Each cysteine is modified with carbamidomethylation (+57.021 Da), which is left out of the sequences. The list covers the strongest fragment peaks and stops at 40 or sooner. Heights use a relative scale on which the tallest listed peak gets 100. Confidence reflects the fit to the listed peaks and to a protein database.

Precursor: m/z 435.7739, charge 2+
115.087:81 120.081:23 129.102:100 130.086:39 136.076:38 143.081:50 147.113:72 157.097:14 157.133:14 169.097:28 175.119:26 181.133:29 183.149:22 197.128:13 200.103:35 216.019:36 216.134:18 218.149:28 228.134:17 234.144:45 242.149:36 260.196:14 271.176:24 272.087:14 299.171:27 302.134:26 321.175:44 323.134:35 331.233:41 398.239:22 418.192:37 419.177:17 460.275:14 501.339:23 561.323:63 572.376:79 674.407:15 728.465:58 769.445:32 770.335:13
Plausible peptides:
1. AAGVAAVIAK | 99%
PTMs: none
Molecular formula: C39H71N11O11
Precursor mass error: -0.2 ppm
Bonds covered: 7 of 9
Protein match: 3-isopropylmalate dehydratase small subunit (leuD, B9L5K2)
Residues: 77-86
Order not fixed by the main ion series: A6-V7
Interpreted peaks:
147.113,y1
218.149,y2
331.233,y3
501.339,y5
572.376,y6
728.465,y8
143.081,b2
200.103,b3
299.171,b4
129.102,y1-H2O
130.086,y1-NH3
115.087,a2
271.176,a4
228.134,internal AGV
242.149,internal VAA

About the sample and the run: Sample organism: Nautilia sp. PV-1. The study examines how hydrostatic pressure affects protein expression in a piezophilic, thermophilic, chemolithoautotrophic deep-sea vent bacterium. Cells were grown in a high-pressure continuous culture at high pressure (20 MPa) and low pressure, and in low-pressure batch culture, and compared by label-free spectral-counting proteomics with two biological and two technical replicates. Recorded for this sample: strain: PV-1; material: cells; genome: NZ_CP026530. The proteins had been digested by trypsin. Measurements were performed with Q Exactive HF as the instrument.